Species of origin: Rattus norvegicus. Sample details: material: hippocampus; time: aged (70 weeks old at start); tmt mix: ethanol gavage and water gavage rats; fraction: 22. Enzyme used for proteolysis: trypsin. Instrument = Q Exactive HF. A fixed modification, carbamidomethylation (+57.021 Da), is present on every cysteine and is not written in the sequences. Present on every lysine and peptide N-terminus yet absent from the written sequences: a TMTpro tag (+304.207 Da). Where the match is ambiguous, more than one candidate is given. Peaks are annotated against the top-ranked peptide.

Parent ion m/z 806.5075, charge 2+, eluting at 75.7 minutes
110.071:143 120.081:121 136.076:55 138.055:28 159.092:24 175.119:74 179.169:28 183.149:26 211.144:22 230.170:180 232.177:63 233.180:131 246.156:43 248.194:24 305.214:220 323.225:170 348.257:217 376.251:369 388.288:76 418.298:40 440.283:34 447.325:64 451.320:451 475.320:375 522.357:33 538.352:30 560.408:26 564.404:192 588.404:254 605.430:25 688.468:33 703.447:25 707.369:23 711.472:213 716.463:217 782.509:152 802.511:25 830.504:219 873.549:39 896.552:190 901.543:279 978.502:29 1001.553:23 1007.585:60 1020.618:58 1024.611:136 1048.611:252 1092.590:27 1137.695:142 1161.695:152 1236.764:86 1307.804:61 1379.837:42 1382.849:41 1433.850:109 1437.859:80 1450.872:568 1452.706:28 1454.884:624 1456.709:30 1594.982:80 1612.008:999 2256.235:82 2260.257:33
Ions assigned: 451.32 [y1 +K] | 564.40 [y2 +L] | 711.47 [y3 +F] | 782.51 [y4 +A] | 896.55 [y5 +N] | 1024.61 [y6 +Q] | 1137.70 [y7 +L] | 1236.76 [y8 +V] | 376.25 [b1 +A] | 475.32 [b2 +V] | 588.40 [b3 +L] | 716.46 [b4 +Q] | 830.50 [b5 +N] | 901.54 [b6 +A] | 1048.61 [b7 +F] | 1161.70 [b8 +L] | 1007.59 [y6-17] | 348.26 [a1] | 447.33 [a2] | 560.41 [a3] | 688.47 [a4] | 802.51 [a5] | 873.55 [a6] | 1020.62 [a7] | 1612.01 [prec] | 120.08 [imm F] | 305.21 [whole tag]
Proposed peptide: AVLQNAFLK (confident)
PTMs: only the fixed ones
Formula: C63[13C]14H128N14[15N]4O18
Mass error: -0.0 ppm
Matched intensity: 64%
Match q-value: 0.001
Measured neutral mass: 1611.000 Da
Peptide ends: one end was not made by the enzyme
Residues the ladder does not order: none